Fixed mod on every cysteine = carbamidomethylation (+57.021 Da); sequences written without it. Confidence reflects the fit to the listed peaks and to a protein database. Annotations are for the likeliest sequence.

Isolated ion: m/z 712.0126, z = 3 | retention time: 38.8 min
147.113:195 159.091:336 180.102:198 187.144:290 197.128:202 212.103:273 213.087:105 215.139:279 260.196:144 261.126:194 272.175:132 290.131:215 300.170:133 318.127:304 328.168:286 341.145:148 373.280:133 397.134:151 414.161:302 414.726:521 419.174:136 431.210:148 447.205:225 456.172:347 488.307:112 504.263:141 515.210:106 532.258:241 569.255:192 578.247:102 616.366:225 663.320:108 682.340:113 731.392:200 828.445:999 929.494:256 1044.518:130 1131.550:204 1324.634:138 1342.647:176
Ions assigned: 147.11 y1; 260.20 y2; 373.28 y3; 187.14 y3²⁺; 488.31 y4; 616.37 y5; 731.39 y6; 828.45 y7; 414.73 y7²⁺; 929.49 y8; 1044.52 y9; 1131.55 y10; 1342.65 y12; 215.14 b2; 532.26 b4; 300.17 y5-NH3²⁺; 1324.63 y12-H2O; 663.32 y12-NH3²⁺; 197.13 b2-H2O; 328.17 b3-H2O; 504.26 a4; 212.10 internal-PN; 213.09 internal-PD; 261.13 internal-IM[Oxidation]; 290.13 internal-MW-CO; 318.13 internal-MW; 341.15 internal-PDQ; 414.16 internal-PNSD; 419.17 internal-TMW; 431.21 internal-MWI; 447.21 internal-WIM[Oxidation]; 456.17 internal-PDQD; 515.21 internal-PNSDT; 569.26 internal-PDQDL; 578.25 internal-MWIM[Oxidation]; 682.34 internal-PDQDLL; 159.09 imm W
Proposed peptide: LTMWIM[Oxidation]PNSDTPDQDLLK
Est. probability: 99%
PTMs: oxidation on M6; Chemical formula: C93H148N22O31S2; Calculated monoisotopic mass: 2133.0122 Da; Mass error: +1.8 ppm; Source protein: Extracellular solute-binding protein family 1 (Cthe_1020, A3DE73); Species: Acetivibrio thermocellus

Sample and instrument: Peptides were produced with trypsin as the protease. Instrument: Q Exactive; fragmentation: HCD.